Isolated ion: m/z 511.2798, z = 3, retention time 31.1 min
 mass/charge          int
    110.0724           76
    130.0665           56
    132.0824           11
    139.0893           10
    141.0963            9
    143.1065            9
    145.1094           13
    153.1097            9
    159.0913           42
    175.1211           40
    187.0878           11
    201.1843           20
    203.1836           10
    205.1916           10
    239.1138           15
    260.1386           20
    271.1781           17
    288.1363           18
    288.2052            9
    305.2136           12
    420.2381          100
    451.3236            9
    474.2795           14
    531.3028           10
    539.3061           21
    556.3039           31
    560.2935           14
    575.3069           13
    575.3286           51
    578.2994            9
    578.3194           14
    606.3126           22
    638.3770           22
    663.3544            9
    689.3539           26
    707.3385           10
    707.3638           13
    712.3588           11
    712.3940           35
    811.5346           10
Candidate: (itraq8)-DWTIHTWIR
Certainty: 99%
Theoretical neutral mass: 1530.8250 Da
Precursor mass error: -4.8 ppm
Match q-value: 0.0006
Protein: Mitochondrial ribosomal protein S27 (MRPS27, A0ABI7Y8N7)
Protein positions: 80-88
Taxon: Felis catus
Precursor neutral mass: 1530.818 Da
Order not fixed by the main ion series: none
Peak identities: 110.0724: immonium H; 159.0913: immonium W; 175.1211: y1; 239.1138: internal-HT; 271.1781: y2-17; 288.2052: y2; 305.2136: cleaved tag; 420.2381: b1; 474.2795: y3; 575.3286: y4; 578.3194: a2; 606.3126: b2; 689.3539: b3-18; 707.3638: b3; 712.3940: y5

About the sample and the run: Sample species: Felis catus. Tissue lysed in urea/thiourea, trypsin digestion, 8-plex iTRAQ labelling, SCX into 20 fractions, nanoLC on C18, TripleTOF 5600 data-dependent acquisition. The sample: time: 7 days post-infection. The digesting enzyme was trypsin. Recorded on TripleTOF 5600.